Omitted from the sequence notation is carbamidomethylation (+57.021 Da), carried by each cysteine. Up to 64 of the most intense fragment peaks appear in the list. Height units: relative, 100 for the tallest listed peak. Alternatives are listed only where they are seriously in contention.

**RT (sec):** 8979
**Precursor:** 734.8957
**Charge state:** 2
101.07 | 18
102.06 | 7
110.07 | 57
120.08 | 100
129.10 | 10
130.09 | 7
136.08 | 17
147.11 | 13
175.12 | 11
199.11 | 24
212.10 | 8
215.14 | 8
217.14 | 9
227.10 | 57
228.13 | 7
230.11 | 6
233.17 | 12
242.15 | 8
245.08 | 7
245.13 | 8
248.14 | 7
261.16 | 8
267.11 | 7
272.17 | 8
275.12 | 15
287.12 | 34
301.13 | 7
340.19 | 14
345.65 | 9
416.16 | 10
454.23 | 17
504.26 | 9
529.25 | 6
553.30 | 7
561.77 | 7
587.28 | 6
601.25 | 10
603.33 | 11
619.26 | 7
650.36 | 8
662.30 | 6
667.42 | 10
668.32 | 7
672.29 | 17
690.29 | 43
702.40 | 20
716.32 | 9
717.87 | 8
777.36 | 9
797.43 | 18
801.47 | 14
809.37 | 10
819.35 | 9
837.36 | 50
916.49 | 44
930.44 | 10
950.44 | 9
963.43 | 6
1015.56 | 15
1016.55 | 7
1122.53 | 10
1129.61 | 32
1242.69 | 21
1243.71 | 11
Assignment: PEINVDVVVTMPR (99%)
Modified residues: none
Theoretical neutral mass: 1467.7755 Da
Error: +0.9 ppm
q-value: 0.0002
Protein's organism: Gallus gallus
Precursor neutral mass: 1467.777 Da
Residues whose order the peaks leave open: P1-E2, T10-M11
Fragment matches: imm(E) 102.06, y1 175.12, a2 199.11, b2 227.10, y2 272.17, b3 340.19, b4 454.23, y4 504.26, b5 553.30, y5 603.33, b6 668.32, y6 702.40, y7 801.47, y8 916.49, y9 1015.56, y10 1129.61, y11 1242.69

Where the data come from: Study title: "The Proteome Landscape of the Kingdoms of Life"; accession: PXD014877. Experimental condition: organism: Gallus gallus; fraction: high-pH fraction 7. Enzyme used for proteolysis: trypsin. The peptide ions were fragmented by HCD; the mass spectrometer was Q Exactive.